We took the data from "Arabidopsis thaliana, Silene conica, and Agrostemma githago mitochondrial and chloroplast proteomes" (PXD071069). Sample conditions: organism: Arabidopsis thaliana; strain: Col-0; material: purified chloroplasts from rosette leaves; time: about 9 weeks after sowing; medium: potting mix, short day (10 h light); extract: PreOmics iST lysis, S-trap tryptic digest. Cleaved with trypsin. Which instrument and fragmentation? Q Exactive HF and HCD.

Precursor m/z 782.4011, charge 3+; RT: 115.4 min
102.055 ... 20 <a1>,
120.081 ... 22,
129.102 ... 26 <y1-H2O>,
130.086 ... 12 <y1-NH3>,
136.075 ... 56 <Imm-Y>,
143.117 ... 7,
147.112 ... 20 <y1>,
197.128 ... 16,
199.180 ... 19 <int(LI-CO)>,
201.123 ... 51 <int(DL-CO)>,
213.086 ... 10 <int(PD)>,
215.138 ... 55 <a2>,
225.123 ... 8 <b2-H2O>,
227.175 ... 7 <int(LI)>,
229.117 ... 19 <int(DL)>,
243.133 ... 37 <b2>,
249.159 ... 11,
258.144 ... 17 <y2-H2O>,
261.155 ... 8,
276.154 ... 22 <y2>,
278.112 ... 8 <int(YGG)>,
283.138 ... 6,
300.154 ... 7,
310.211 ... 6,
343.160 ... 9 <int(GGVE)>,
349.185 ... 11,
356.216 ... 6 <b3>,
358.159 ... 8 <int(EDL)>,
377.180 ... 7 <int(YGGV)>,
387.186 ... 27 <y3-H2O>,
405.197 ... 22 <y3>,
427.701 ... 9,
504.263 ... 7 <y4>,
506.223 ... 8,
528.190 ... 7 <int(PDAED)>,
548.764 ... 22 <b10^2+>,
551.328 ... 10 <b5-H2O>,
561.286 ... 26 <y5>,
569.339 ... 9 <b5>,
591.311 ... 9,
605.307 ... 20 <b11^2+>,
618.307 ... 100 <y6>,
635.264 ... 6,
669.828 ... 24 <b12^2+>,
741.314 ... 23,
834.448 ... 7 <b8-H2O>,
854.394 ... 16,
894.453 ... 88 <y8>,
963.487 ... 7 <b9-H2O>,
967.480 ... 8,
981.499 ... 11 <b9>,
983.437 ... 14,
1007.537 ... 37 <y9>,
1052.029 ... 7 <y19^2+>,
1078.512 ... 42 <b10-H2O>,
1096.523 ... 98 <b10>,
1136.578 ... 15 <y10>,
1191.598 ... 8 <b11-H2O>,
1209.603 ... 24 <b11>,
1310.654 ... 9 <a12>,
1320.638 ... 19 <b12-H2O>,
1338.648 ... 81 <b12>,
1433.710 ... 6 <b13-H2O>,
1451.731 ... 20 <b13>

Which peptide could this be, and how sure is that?
1. ELIGRPDAEDLEIIYGGVEEK (almost certain)

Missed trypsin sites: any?
Missed sites: 0.